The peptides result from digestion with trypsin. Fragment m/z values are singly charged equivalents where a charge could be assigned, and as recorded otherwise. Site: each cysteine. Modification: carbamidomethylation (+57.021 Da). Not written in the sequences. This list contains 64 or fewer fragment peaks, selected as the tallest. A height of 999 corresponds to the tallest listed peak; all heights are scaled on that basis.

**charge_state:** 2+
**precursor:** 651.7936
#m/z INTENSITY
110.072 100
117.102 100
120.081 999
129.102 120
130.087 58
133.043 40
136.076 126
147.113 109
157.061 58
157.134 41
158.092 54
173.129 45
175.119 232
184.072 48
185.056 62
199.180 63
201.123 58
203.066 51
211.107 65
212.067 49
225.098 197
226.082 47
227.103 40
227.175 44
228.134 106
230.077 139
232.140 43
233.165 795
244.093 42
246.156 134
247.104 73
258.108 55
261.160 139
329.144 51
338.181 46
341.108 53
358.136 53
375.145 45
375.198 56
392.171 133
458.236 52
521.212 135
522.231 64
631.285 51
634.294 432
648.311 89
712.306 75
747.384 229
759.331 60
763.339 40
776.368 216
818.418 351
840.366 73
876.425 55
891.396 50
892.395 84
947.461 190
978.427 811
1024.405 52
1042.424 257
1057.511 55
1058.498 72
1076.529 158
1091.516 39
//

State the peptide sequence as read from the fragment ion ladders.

Precursor m/z 651.7936 at 2+ works out to 1301.573 Da neutral mass.

Beginning at water plus a proton (19.018), read the y ions from the C-terminus:
y1 175.119: +156.101 = R
y2 246.156: +71.037 = A
y3 375.198: +129.042 = E
y4 522.231: +147.033 = M(+15.99)
y5 712.306: +190.075 = W(+3.99)
y6 840.366: +128.060 = Q
y8 1042.424: +202.058 = a gap that may be A + M, or D + S (this step gives no order)
Whole peptide (MH+) minus the last y ion: 260.16 = a gap that may be F + L/I (this step gives no order)

What the steps support is [gap 260.16][gap 202.058]QW[+3.9949]M[+15.9949]EAR; they leave the rest open.

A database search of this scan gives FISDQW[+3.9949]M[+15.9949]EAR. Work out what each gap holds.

The gap of 260.16 is FI, calculated 260.152.
The gap of 202.058 is SD, calculated 202.059.
Its calculated mass is 1301.571 Da, and the precursor gives 1301.573.

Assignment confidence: 90%
Assigned peaks:
| m/z | ion |
|---|---|
| 120.081 | Imm-F |
| 158.092 | y(1)-NH3 |
| 175.119 | y(1) |
| 233.165 | a(2) |
| 246.156 | y(2) |
| 261.160 | b(2) |
| 375.198 | y(3) |
| 458.236 | y(4)-CH4SO |
| 522.231 | y(4) |
| 648.311 | y(5)-CH4SO |
| 712.306 | y(5) |
| 763.339 | b(6)-H2O |
| 776.368 | y(6)-CH4SO |
| 840.366 | y(6) |
| 891.396 | y(7)-CH4SO |
| 978.427 | y(8)-CH4SO |
| 1042.424 | y(8) |
| 1091.516 | y(9)-CH4SO |